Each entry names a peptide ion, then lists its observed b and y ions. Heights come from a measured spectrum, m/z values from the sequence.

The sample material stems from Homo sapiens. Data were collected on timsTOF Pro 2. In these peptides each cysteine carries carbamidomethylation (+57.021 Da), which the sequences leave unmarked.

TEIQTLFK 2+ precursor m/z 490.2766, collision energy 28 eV
231.10(62) [b2]  294.18(100) [y2]  344.18(61) [b3]  407.27(54) [y3]  508.31(75) [y4]
636.37(54) [y5]  749.46(97) [y6]  878.50(61) [y7]

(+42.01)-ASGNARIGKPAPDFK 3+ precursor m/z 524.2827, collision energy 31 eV
294.18(43) [y2]  337.68(25) [y6^2]  372.15(5) [b4]  385.20(9) [b8^2]  409.21(9) [y3]
497.78(6) [b10^2]  506.26(37) [y4]  533.29(8) [b11^2]  577.30(19) [y5]  599.29(7) [b6]
600.35(16) [y11^2]  639.33(23) [b13^2]  657.37(25) [y12^2]  674.35(33) [y6]  685.88(44) [y13^2]
712.37(5) [b7]  712.87(8) [b14^2]  729.40(100) [y14^2]  769.40(8) [b8]  802.45(6) [y7]
859.47(7) [y8]  897.49(29) [b9]  972.55(4) [y9]  1065.58(8) [b11]  1128.65(5) [y10]

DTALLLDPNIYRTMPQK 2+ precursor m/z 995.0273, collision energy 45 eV
288.12(67) [b3]  372.22(80) [y3]  401.20(90) [b4]  514.29(67) [b5]  627.37(100) [b6]
742.40(56) [b7]  760.41(65) [y6]  923.48(44) [y7]  1247.66(69) [y10]  1362.68(44) [y11]
1588.85(61) [y13]

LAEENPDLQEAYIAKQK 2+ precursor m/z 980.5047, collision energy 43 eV
443.21(100) [b4]  474.30(39) [y4]  557.26(32) [b5]  587.39(43) [y5]  654.31(33) [b6]
750.45(25) [y6]  821.49(34) [y7]  882.42(19) [b8]  1010.48(32) [b9]  1078.59(5) [y9]
1210.56(29) [b11]  1403.75(24) [y12]